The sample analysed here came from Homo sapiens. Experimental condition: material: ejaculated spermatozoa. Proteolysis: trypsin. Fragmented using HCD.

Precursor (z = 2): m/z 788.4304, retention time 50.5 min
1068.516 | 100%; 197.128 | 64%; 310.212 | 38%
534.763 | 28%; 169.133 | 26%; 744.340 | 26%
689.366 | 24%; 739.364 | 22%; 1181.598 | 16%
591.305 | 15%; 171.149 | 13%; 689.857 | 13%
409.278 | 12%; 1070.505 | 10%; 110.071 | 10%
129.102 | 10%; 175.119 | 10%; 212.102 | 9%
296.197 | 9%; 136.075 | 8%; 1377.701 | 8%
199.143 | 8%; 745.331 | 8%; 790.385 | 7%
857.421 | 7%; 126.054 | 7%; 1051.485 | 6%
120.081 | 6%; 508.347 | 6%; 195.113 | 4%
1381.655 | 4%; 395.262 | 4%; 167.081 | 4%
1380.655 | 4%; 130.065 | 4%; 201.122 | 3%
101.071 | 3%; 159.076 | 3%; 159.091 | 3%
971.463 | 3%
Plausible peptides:
- VVPVLPNIGSGGSSHR, 0.99
PTMs: none
Calculated mass: 1574.8529 Da
Intensity explained: 77%
Bonds covered: 8 of 15
Source protein: Spermatogenesis-associated protein 4 (SPATA4, Q8NEY3)
Precursor neutral mass: 1574.846 Da
Explained peaks: y1 +R at 175.12, y8 at 744.34, y9 +I at 857.42, y10 +N at 971.46, y11 +P at 1068.52, y11²⁺ at 534.76, y12 +L at 1181.60, y12²⁺ at 591.31, y14²⁺ +PV at 689.37, b2 +VV at 199.14, b3 +P at 296.20, b4 +V at 395.26, b5 +L at 508.35, y11-NH3 at 1051.49, a2 at 171.15, VP-CO internal at 169.13, VP internal at 197.13, PN internal at 212.10, PVL internal at 310.21, VPVL internal at 409.28, Imm-H at 110.07